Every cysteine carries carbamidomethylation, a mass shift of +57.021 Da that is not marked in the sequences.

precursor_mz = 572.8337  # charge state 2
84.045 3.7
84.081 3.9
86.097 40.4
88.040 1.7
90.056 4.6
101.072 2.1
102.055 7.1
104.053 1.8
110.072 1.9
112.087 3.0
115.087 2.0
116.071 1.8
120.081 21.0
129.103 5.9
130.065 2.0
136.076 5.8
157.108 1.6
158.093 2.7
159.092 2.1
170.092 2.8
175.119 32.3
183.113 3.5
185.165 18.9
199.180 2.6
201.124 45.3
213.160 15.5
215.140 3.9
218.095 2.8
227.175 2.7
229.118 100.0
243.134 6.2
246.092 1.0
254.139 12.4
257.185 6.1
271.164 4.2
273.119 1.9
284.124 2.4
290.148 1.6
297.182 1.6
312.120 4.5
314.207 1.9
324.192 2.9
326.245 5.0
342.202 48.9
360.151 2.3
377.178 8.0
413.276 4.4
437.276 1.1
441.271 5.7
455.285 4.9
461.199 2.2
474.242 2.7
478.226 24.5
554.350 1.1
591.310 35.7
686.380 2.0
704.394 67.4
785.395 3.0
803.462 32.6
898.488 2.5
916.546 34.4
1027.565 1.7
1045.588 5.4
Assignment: VELVLLTSDR - 99%
Mods: none | Elemental formula: C50H89N13O17 | Theoretical neutral mass: 1143.6499 Da | Intensity explained: 84% | Bonds covered: 9 of 9 | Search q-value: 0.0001 | Protein match: ATP synthase gamma chain (atpG, Q1CX34) | Observed mass: 1143.653 Da
Interpreted peaks:
84.045 3.7 = imm. E-H2O
84.081 3.9 = none
86.097 40.4 = imm. L/I
88.040 1.7 = imm. D
90.056 4.6 = none
101.072 2.1 = none
102.055 7.1 = imm. E
104.053 1.8 = none
110.072 1.9 = none
112.087 3.0 = imm. R-NH3
115.087 2.0 = none
116.071 1.8 = none
120.081 21.0 = none
129.103 5.9 = none
130.065 2.0 = none
136.076 5.8 = none
157.108 1.6 = y1-H2O
158.093 2.7 = y1-NH3
159.092 2.1 = none
170.092 2.8 = none
175.119 32.3 = y1
183.113 3.5 = none
185.165 18.9 = int(LV-CO)
199.180 2.6 = int(LL-CO)
201.124 45.3 = a2
213.160 15.5 = int(LV)
215.140 3.9 = int(LT)
218.095 2.8 = none
227.175 2.7 = int(LL)
229.118 100.0 = b2
243.134 6.2 = int(EL)
246.092 1.0 = none
254.139 12.4 = none
257.185 6.1 = none
271.164 4.2 = none
273.119 1.9 = y2-NH3
284.124 2.4 = none
290.148 1.6 = y2
297.182 1.6 = none
312.120 4.5 = none
314.207 1.9 = a3
324.192 2.9 = b3-H2O
326.245 5.0 = int(LVL)
342.202 48.9 = b3
360.151 2.3 = y3-NH3
377.178 8.0 = y3
413.276 4.4 = a4
437.276 1.1 = none
441.271 5.7 = b4
455.285 4.9 = int(ELVL)
461.199 2.2 = y4-NH3
474.242 2.7 = none
478.226 24.5 = y4
554.350 1.1 = b5
591.310 35.7 = y5
686.380 2.0 = y6-H2O
704.394 67.4 = y6
785.395 3.0 = none
803.462 32.6 = y7
898.488 2.5 = none
916.546 34.4 = y8
1027.565 1.7 = none
1045.588 5.4 = y9

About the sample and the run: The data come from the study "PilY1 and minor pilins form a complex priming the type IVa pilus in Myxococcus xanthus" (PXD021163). Sample origin: Myxococcus xanthus DK 1622. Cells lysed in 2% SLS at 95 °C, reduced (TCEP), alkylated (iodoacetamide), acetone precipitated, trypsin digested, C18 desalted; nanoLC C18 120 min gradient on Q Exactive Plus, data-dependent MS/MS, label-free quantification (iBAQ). For digestion, trypsin was used.